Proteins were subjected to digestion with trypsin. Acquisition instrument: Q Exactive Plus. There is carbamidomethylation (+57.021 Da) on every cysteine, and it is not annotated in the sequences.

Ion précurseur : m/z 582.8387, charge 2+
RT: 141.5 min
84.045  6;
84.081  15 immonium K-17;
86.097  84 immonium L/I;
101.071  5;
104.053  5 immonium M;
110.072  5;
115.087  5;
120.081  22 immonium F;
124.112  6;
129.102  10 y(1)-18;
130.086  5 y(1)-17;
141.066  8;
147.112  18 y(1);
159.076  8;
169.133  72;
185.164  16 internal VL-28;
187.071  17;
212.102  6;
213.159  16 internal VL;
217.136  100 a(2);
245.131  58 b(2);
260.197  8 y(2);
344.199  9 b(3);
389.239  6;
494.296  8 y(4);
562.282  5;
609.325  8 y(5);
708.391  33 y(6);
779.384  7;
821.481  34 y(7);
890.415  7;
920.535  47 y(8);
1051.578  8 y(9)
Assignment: IMVLVDSFIK - 99%
Elemental formula: C55H93N11O14S | Calculated monoisotopic mass: 1163.6624 Da | Precursor mass error: +0.4 ppm | Explained intensity: 76% | Bond coverage: 8 of 9 | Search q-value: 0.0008 | Observed mass: 1163.663 Da | Cleavage: one end was not made by the enzyme